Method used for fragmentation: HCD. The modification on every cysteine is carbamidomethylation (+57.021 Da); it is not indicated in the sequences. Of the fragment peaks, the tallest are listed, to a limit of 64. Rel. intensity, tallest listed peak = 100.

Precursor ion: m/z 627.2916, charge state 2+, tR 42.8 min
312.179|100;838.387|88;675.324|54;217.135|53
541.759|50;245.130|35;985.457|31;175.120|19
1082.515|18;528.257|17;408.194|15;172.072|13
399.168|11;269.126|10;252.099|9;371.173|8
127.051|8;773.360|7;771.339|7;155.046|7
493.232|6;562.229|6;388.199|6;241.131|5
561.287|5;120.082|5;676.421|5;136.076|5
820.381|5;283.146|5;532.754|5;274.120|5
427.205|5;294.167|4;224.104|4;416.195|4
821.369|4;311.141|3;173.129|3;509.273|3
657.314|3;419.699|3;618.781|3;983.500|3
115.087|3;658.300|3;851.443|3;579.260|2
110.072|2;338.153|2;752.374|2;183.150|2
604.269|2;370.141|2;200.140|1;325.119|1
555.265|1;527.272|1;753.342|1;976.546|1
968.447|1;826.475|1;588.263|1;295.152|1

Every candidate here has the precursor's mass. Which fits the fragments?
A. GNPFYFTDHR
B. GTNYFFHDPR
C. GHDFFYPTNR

A

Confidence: secure
Annotated peaks:
- 110.072: immonium H
- 120.082: immonium F
- 136.076: immonium Y
- 155.046: b2-NH3
- 172.072: b2
- 175.120: y1
- 217.135: internal-PF-CO
- 241.131: a3
- 245.130: internal-PF
- 252.099: b3-NH3
- 269.126: b3
- 283.146: internal-FY-CO
- 294.167: y2-H2O
- 295.152: y2-NH3
- 311.141: internal-FY
- 312.179: y2
- 388.199: a4
- 399.168: b4-NH3
- 408.194: internal-PFY
- 416.195: b4
- 419.699: y6^2
- 427.205: y3
- 493.232: y7^2
- 528.257: y4
- 532.754: y8-H2O^2
- 541.759: y8^2
- 555.265: internal-PFYF
- 562.229: b5-NH3
- 579.260: b5
- 618.781: precursor-NH3^2
- 657.314: y5-H2O
- 658.300: y5-NH3
- 675.324: y5
- 771.339: internal-PFYFTD
- 820.381: y6-H2O
- 821.369: y6-NH3
- 838.387: y6
- 985.457: y7
- 1082.515: y8